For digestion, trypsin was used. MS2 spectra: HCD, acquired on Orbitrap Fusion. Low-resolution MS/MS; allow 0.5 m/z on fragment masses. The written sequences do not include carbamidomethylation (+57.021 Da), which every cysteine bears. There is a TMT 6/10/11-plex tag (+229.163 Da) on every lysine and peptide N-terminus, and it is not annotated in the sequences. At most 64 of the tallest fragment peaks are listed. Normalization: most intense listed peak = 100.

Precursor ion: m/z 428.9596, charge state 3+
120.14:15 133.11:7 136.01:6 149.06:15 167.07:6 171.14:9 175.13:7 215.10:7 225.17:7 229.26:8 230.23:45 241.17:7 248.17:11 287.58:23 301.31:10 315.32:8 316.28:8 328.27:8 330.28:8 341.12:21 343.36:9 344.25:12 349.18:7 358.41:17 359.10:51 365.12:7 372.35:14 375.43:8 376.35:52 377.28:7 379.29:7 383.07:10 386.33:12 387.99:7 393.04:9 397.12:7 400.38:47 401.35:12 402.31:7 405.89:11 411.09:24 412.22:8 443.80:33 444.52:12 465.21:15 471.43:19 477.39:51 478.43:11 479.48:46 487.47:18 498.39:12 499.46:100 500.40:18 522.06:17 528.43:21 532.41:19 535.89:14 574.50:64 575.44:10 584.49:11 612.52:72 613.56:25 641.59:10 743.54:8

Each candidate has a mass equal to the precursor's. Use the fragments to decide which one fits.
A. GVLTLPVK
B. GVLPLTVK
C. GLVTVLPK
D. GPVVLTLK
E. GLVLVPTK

E (GLVLVPTK).

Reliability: very high
Matched peaks:
y4-H2O++ 328.27
a2 372.35
y1 376.35
y1 13C 377.28
b2 400.38
b2 13C 401.35
y6++ 443.80
a3 471.43
y2 477.39
y2 13C 478.43
b3 499.46
b3 13C 500.40
y3 574.50
y3 13C 575.44
b4 612.52
b4 13C 613.56